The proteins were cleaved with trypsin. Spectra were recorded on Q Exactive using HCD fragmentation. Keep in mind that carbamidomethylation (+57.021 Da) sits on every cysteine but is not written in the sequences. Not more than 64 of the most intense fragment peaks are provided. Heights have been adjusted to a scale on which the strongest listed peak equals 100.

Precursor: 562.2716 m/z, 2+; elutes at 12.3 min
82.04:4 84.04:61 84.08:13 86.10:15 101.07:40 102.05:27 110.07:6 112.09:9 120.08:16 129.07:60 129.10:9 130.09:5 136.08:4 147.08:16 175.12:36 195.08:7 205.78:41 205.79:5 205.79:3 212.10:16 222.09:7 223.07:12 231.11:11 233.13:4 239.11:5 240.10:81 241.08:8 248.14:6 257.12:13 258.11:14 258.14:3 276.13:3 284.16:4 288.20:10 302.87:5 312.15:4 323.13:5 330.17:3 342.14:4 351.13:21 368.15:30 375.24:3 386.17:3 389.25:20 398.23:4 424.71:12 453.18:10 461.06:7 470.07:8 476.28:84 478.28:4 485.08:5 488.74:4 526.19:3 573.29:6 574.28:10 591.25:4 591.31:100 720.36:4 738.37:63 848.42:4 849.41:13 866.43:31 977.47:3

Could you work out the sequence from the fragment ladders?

The precursor, m/z 562.2716 with charge state 2+, has neutral mass 1122.529 Da.

y ions: C-terminus first, starting mass water plus a proton (19.018):
y1 175.12: +156.10 = R
y2 288.20: +113.08 = L/I
y3 389.25: +101.05 = T
y4 476.28: +87.03 = S
y5 591.31: +115.03 = possibly D
y6 738.37: +147.06 = F
y7 866.43: +128.06 = Q
Remaining mass between the last y ion and MH+: 257.11 = possibly A + W, or E + Q

b series, reading in from the N-terminus, initial value a proton (1.007):
b2 258.11: +257.10 = possibly A + W, or C(+57.02) + P, or E + Q
b3 386.17: +128.06 = Q

Sequence with mass gaps: {257.10}QF{115.03}STLR. Mass does not tell L from I, so L stands for either.

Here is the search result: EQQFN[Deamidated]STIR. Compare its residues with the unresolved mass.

257.10 = EQ (calculated 257.101)
115.03 = N[Deamidated] (calculated 115.027)
Total: 1122.531 Da calculated, 1122.529 Da from the precursor.

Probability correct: 0.99
Annotation: 175.12 = y1 | 288.20 = y2 | 389.25 = y3 | 476.28 = y4 | 591.31 = y5 | 738.37 = y6 | 866.43 = y7 | 258.11 = b2 | 386.17 = b3 | 573.29 = y5-H2O | 574.28 = y5-NH3 | 720.36 = y6-H2O | 848.42 = y7-H2O | 849.41 = y7-NH3 | 424.71 = y7-H2O++ | 977.47 = y8-NH3 | 488.74 = y8-H2O++ | 240.10 = b2-H2O | 241.08 = b2-NH3 | 368.15 = b3-H2O | 102.05 = a1 | 248.14 = internal-QF-CO | 257.12 = internal-QQ | 276.13 = internal-QF | 84.04 = immonium E-H2O | 86.10 = immonium L/I | 101.07 = immonium Q | 112.09 = immonium R-NH3 | 120.08 = immonium F